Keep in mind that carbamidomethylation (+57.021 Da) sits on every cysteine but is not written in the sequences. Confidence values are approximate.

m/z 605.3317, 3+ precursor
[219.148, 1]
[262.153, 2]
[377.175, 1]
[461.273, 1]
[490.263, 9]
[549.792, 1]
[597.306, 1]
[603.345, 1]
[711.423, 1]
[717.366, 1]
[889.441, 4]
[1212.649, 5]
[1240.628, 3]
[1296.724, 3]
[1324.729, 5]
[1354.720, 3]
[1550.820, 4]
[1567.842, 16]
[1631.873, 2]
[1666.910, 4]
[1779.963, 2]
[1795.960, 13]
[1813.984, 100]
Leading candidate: FVK(hib)LHTLGDNLLDSR
Chance of being right: 90%
Other contenders: none close
Explained intensity: 85%; Backbone bonds with an ion: 10 of 14; Source protein: Laminin subunit beta-1 (Lamb1, P02469); Protein positions: 237-251; Measured neutral mass: 1812.973 Da
Marked peaks:
[219.148, 1] [a2]
[262.153, 2] [y2]
[377.175, 1] [y3]
[461.273, 1] [b3]
[490.263, 9] [y4]
[549.792, 1] [none]
[597.306, 1] [none]
[603.345, 1] [y5]
[711.423, 1] [b5]
[717.366, 1] [none]
[889.441, 4] [y8]
[1212.649, 5] [none]
[1240.628, 3] [y11]
[1296.724, 3] [a11]
[1324.729, 5] [b11]
[1354.720, 3] [none]
[1550.820, 4] [y13-NH3]
[1567.842, 16] [y13]
[1631.873, 2] [none]
[1666.910, 4] [y14]
[1779.963, 2] [none]
[1795.960, 13] [none]
[1813.984, 100] [precursor]

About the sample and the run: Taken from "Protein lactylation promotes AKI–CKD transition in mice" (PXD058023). Sample origin: Mus musculus. Conditions of this sample: material: kidney. Protein digestion was performed with trypsin. Data were collected on timsTOF Pro. Processing: isotope clusters collapsed and converted to charge 1; other peaks left as measured.